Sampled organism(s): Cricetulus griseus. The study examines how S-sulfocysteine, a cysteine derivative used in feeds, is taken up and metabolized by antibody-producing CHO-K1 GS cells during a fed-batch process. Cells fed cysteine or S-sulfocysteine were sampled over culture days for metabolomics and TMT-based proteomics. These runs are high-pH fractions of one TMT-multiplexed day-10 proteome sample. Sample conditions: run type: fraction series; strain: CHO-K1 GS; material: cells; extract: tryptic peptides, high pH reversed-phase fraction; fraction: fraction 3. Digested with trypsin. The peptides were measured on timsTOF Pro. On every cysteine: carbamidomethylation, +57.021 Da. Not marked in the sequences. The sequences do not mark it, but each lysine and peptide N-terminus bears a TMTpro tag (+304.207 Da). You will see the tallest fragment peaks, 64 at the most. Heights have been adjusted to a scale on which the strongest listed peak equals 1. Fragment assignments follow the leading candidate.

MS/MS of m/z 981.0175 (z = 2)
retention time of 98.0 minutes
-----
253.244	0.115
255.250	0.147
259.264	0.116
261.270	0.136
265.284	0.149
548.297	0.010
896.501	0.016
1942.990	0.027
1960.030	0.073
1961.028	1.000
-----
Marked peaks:
ion	m/z
y6	896.501
b3	548.297
precursor	1961.028
Peptide candidates:
1. GADCIMLSGETAK, probability 60%
2. anything else, probability 40%